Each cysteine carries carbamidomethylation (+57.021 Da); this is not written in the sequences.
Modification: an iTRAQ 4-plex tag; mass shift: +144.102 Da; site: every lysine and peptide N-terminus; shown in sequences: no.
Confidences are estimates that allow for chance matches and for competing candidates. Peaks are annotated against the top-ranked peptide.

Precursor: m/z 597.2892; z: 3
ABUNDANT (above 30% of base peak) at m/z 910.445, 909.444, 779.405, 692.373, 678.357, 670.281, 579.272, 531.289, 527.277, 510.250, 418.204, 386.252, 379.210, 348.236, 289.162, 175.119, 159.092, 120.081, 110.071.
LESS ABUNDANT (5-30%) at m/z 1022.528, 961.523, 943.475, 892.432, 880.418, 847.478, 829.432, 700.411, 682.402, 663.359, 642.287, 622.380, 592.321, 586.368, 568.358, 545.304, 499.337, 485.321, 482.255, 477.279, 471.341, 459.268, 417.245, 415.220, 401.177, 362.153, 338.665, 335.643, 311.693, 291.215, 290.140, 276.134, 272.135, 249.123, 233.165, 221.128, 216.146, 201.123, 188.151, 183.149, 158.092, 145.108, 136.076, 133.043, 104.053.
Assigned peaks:
175.119: y1
289.162: y3
418.204: y4
531.289: y5
678.357: y6
779.405: y7
910.445: y8
216.146: b1
379.210: b2
510.250: b3
670.281: b4
880.418: b6
158.092: y1-NH3
272.135: y3-NH3
401.177: y4-NH3
892.432: y8-H2O
188.151: a1
482.255: a3
642.287: a4
221.128: int(TF-CO)
249.123: int(TF)
104.053: Imm-M
120.081: Imm-F
133.043: Imm-C(cam)
136.076: Imm-Y
145.108: whole tag
Top hit: AYMCPLMTFIEGGR
Reliability: very strong, 99%
Mods: only the fixed ones
Calculated mass: 1788.8483 Da
Precursor mass error: -1.4 ppm
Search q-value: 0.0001
Species: Mus musculus
Measured neutral mass: 1788.846 Da
Stretches of unproven order: P5-L6

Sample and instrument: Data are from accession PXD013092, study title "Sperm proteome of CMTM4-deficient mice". The sample under study is from Mus musculus. Experimental condition: material: sperm; itraq mix: Cmtm4 knockout and wild type. The proteins had been digested by trypsin. Measured on Q Exactive.